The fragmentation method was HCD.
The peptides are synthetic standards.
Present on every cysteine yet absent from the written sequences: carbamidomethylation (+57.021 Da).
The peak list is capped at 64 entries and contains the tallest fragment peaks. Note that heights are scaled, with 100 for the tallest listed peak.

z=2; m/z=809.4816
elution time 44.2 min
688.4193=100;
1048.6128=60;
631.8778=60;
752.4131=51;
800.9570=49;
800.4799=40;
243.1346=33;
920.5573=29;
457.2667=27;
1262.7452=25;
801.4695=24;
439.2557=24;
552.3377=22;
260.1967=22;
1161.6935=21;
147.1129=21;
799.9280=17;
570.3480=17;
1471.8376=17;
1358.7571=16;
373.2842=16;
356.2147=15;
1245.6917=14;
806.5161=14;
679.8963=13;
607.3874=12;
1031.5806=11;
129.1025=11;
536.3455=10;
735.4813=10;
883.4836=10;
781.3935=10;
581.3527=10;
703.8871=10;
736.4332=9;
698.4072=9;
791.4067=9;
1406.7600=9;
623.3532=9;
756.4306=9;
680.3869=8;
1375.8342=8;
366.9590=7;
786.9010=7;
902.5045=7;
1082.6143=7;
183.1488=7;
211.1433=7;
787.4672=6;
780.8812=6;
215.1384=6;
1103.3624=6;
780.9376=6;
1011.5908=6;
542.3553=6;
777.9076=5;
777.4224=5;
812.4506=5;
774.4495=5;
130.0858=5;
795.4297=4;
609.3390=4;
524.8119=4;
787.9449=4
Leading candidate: LEITIQNAKAYLLK
Conf.: very strong
Other possibilities: none close
Mods: none | Chemical formula: C75H128N18O21 | Theoretical neutral mass: 1616.9501 Da | Precursor mass error: -0.9 ppm | Intensity explained: 79% | Neutral mass: 1616.949 Da
Annotated peaks: 688.4193 y(12)^2, 1048.6128 y(9), 631.8778 y(11)^2, 800.9570 p-17^2, 800.4799 p-18^2, 243.1346 b(2), 920.5573 y(8), 457.2667 b(4), 1262.7452 y(11), 439.2557 b(4)-18, 552.3377 b(5)-18, 260.1967 y(2), 1161.6935 y(10), 147.1129 y(1), 570.3480 b(5), 1471.8376 b(13), 1358.7571 b(12), 373.2842 y(3), 356.2147 b(3), 1245.6917 b(11), 806.5161 y(7), 679.8963 b(12)^2, 607.3874 y(5), 1031.5806 y(9)-17, 129.1025 y(1)-18, 536.3455 y(4), 735.4813 y(6), 883.4836 b(8), 581.3527 y(10)^2, 736.4332 b(13)^2, 698.4072 b(6), 623.3532 b(11)^2, 680.3869 b(6)-18, 1375.8342 y(12), 1082.6143 b(10), 215.1384 a(2), 1011.5908 b(9), 542.3553 a(5), 812.4506 b(7), 130.0858 y(1)-17, 795.4297 b(7)-17, 524.8119 y(9)^2